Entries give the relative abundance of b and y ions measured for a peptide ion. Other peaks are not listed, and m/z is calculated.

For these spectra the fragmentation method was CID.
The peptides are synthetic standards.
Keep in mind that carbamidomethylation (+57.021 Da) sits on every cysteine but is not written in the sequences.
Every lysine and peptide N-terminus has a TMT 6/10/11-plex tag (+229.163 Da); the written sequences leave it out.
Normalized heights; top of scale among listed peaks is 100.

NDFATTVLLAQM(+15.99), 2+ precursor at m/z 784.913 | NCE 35
```
    294.1118 [27] "y2"
    365.1489 [47] "y3"
    459.2401 [13] "b2"
    478.2330 [33] "y4"
    591.3171 [67] "y5"
    606.3085 [20] "b3"
    677.3456 [20] "b4"
    690.3855 [20] "y6"
    879.4410 [13] "b6"
    892.4808 [7] "y8"
    978.5094 [73] "b7"
    1091.5934 [67] "b8"
    1204.6775 [100] "b9"
    1275.7146 [73] "b10"
    1403.7732 [7] "b11"
```

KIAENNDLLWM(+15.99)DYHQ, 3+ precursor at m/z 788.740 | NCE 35
```
    284.1353 [9] "y2"
    294.2177 [2] "b1²⁺"
    350.7597 [2] "b2²⁺"
    386.2783 [3] "b3²⁺"
    447.1987 [16] "y3"
    448.1738 [2] "y6²⁺"
    450.7996 [7] "b4²⁺"
    507.8210 [5] "b5²⁺"
    562.2256 [3] "y4"
    564.8425 [9] "b6²⁺"
    587.4281 [5] "b1"
    618.7713 [2] "y9²⁺"
    622.3560 [66] "b7²⁺"
    675.7928 [2] "y10²⁺"
    678.8980 [45] "b8²⁺"
    700.5121 [3] "b2"
    709.2610 [17] "y5"
    732.8143 [5] "y11²⁺"
    735.4401 [100] "b9²⁺"
    771.5493 [7] "b3"
    828.4797 [28] "b10²⁺"
    895.3403 [14] "y6"
    900.5919 [5] "b4"
    901.9974 [9] "b11²⁺"
    959.5109 [88] "b12²⁺"
    1008.4244 [7] "y7"
    1014.6348 [2] "b5"
    1041.0425 [40] "b13²⁺"
    1109.5720 [5] "b14²⁺"
    1121.5084 [9] "y8"
    1243.7047 [3] "b7"
    1356.7887 [3] "b8"
    1469.8728 [5] "b9"
```

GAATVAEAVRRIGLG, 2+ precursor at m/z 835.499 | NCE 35
```
    287.1917 [8] "b1"
    358.2288 [11] "b2"
    359.2289 [4] "y4"
    421.2720 [2] "y8²⁺"
    429.2659 [16] "b3"
    515.3300 [21] "y5"
    521.3118 [4] "y10²⁺"
    530.3136 [24] "b4"
    570.8460 [14] "y11²⁺"
    578.3378 [11] "b10²⁺"
    621.3699 [5] "y12²⁺"
    629.3820 [37] "b5"
    656.3884 [33] "b11²⁺"
    671.4311 [12] "y6"
    692.4070 [18] "y14²⁺"
    700.4191 [38] "b6"
    712.9304 [22] "b12²⁺"
    741.4411 [63] "b13²⁺"
    770.4995 [14] "y7"
    797.9832 [100] "b14²⁺"
    829.4617 [2] "b7"
    841.5366 [18] "y8"
    900.4988 [16] "b8"
    970.5792 [12] "y9"
    999.5672 [15] "b9"
    1041.6163 [10] "y10"
    1140.6848 [8] "y11"
    1155.6683 [15] "b10"
    1241.7324 [6] "y12"
    1311.7694 [2] "b11"
    1312.7695 [3] "y13"
    1383.8066 [2] "y14"
    1424.8535 [3] "b12"
```

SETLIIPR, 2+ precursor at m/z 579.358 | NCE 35
```
    175.1190 [7] "y1"
    272.1717 [25] "y2"
    317.2022 [11] "b1"
    385.2558 [10] "y3"
    446.2448 [33] "b2"
    498.3398 [13] "y4"
    547.2925 [18] "b3"
    611.4239 [11] "y5"
    660.3766 [59] "b4"
    712.4716 [42] "y6"
    773.4606 [100] "b5"
    841.5142 [17] "y7"
    886.5447 [90] "b6"
    983.5975 [8] "b7"
```